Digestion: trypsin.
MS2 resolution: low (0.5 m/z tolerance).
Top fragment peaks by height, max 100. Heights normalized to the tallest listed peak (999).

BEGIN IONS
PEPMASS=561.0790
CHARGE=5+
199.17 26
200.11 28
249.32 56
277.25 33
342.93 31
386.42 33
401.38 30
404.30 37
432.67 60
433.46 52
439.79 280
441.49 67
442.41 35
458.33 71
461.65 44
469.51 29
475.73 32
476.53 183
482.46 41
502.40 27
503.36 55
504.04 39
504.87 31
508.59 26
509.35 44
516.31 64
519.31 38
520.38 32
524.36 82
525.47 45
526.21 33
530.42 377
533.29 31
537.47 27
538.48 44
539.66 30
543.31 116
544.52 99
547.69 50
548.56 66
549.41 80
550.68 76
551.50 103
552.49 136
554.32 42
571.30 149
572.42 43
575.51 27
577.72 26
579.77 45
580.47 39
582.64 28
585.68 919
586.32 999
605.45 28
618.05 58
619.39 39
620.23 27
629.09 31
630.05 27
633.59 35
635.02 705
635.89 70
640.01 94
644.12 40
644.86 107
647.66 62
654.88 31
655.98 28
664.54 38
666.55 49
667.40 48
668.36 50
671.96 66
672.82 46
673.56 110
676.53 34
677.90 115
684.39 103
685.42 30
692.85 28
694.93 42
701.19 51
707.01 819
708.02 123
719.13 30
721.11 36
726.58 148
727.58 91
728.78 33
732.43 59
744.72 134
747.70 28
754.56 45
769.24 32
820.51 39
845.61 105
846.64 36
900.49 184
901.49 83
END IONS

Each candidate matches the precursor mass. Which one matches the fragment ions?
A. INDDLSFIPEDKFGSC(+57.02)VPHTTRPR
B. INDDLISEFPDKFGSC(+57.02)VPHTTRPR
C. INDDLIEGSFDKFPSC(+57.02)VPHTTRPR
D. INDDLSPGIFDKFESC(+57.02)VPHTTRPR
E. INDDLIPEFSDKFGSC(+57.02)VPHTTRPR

B, i.e. INDDLISEFPDKFGSC(+57.02)VPHTTRPR. Matching the b and y ions to the spectrum gives 13 for A, 17 for B, 15 for C, 12 for D and 14 for E.

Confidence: 99%
Ion assignments:
m/z 585.68: y15(3+)
m/z 707.01: y18(3+)
m/z 635.02: y16(3+)
m/z 900.49: b8
m/z 571.30: b5
m/z 744.72: y19(3+)
m/z 543.31: a5
m/z 677.90: y17(3+)
m/z 684.39: b6
m/z 901.49: b8 isotope
m/z 524.36: b9(2+)
m/z 458.33: b4
m/z 572.42: b5 isotope
m/z 685.42: b6 isotope